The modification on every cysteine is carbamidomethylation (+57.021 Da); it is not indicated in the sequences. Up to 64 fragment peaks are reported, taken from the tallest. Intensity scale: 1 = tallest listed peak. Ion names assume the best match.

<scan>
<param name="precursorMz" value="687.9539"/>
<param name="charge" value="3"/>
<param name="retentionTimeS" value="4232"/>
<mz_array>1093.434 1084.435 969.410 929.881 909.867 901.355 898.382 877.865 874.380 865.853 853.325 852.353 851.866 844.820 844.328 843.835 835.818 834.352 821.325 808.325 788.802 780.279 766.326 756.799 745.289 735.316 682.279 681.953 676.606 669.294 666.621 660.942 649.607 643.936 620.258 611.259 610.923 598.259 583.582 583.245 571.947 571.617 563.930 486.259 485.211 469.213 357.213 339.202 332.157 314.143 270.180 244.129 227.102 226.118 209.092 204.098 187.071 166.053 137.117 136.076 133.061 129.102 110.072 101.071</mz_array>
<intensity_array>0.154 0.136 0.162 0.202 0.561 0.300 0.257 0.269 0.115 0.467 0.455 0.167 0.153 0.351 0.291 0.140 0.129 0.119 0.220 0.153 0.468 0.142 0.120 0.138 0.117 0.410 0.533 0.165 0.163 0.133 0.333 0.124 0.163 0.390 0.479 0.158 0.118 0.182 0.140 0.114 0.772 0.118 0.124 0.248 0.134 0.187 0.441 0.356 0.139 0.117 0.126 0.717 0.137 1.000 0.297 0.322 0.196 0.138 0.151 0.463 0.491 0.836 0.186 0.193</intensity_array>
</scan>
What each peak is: 133.061 is y1 | 204.098 is y2 | 332.157 is y3 | 469.213 is y4 | 598.259 is y5 | 735.316 is y6 | 898.382 is y7 | 969.410 is y8 | 485.211 is y8++ | 1084.435 is y9 | 745.289 is y12++ | 788.802 is y13++ | 853.325 is y14++ | 909.867 is y15++ | 649.607 is y16+++ | 244.129 is b2 | 357.213 is b3 | 486.259 is b4 | 1093.434 is b9 | 865.853 is b14++ | 929.881 is b15++ | 187.071 is y2-NH3 | 756.799 is y13-CH4SO++ | 821.325 is y14-CH4SO++ | 877.865 is y15-CH4SO++ | 901.355 is y15-NH3++ | 226.118 is b2-H2O | 227.102 is b2-NH3 | 339.202 is b3-H2O | 666.621 is precursor-CH4SO+++ | 681.953 is precursor-H2O+++ | 682.279 is precursor-NH3+++ | 101.071 is Q immonium | 110.072 is H immonium | 136.076 is Y immonium
Top candidate: DKLESEM(ox)EDAYHEHQAN
How sure: very strong, 99%
Modified residues: oxidation on M7
Calculated mass: 2060.8382 Da
Error: +0.8 ppm
Bond coverage: 14 of 16
Protein match: Splicing factor, proline- and glutamine-rich (SFPQ, P23246)
Species: Homo sapiens
Measured neutral mass: 2060.840 Da
Residues whose order the peaks leave open: E6-E8

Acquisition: Species sampled: Homo sapiens. The sample: material: FFPE prostate tissue; extract: whole cell protein extract; method: super-SILAC spike-in, SAX fractionation, Q Exactive. The experiment used HCD for fragmentation.